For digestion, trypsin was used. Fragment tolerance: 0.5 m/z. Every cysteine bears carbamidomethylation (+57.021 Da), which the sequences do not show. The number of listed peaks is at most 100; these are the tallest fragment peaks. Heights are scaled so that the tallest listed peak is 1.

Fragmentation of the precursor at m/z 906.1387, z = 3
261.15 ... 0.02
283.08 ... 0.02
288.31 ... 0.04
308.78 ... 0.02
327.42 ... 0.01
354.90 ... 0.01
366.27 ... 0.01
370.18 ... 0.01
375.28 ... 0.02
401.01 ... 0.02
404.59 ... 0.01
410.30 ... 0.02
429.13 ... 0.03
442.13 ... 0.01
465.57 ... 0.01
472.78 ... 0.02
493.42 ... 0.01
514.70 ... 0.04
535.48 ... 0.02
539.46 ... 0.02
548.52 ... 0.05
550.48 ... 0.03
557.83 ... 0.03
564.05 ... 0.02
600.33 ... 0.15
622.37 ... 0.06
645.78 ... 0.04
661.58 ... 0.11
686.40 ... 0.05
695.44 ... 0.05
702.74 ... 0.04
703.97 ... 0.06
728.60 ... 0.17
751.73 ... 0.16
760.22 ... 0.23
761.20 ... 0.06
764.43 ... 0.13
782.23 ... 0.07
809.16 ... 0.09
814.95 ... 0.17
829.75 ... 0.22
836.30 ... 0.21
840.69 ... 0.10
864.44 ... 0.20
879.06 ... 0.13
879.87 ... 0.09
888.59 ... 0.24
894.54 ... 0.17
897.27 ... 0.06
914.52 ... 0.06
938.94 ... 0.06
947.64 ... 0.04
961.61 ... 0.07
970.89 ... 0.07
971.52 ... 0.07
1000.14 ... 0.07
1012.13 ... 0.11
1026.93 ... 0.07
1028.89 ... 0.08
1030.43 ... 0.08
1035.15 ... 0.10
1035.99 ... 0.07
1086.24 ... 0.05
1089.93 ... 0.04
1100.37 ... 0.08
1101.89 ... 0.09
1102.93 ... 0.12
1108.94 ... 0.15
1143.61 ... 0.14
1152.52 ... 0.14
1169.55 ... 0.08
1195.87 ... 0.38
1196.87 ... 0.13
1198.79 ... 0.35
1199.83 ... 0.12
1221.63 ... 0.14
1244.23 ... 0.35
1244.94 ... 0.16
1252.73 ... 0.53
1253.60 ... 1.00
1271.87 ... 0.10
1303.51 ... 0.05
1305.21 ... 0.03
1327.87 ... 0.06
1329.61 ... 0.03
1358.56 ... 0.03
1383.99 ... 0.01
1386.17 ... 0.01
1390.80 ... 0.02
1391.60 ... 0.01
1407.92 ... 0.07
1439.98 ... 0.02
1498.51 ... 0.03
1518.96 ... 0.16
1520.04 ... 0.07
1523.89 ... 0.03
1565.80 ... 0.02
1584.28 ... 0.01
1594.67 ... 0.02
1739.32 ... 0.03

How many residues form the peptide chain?
A total of 23 residues.

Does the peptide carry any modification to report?
Yes. On the peptide: oxidation on M6.

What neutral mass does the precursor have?
The neutral mass is 2715.394 Da, from (m/z − 1.00728) × 3.

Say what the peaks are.
y2: 288.31
y5: 661.58
y9: 1198.79
y10: 1327.87
y11++: 728.60
y17++: 1035.15
y18++: 1108.94
y19++: 1152.52
y20++: 1195.87
y21++: 1252.73
b13++: 695.44
b14: 1518.96
b18++: 1028.89
b22++: 1271.87
b12-H2O++: 622.37
b13-H2O++: 686.40
b14++ or b7-NH3: 760.22
y21-H2O+++ or y21-NH3+++: 829.75
b19++ or y8: 1101.89
y9 isotope: 1199.83
b14 isotope: 1520.04

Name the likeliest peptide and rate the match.
IVNSSM(ox)ELAQTAKEPYNYFLLLR
Match confidence: very high, 99%

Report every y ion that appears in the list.
y2, y5, y9, y10, y11, y17, y18, y19, y20 and y21.

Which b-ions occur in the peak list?
b13, b14, b18 and b22.

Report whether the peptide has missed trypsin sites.
Missed sites: 1, after K13.

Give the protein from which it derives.
Transformation/transcription domain-associated protein (TRRAP, Q9Y4A5), residues 739 to 761.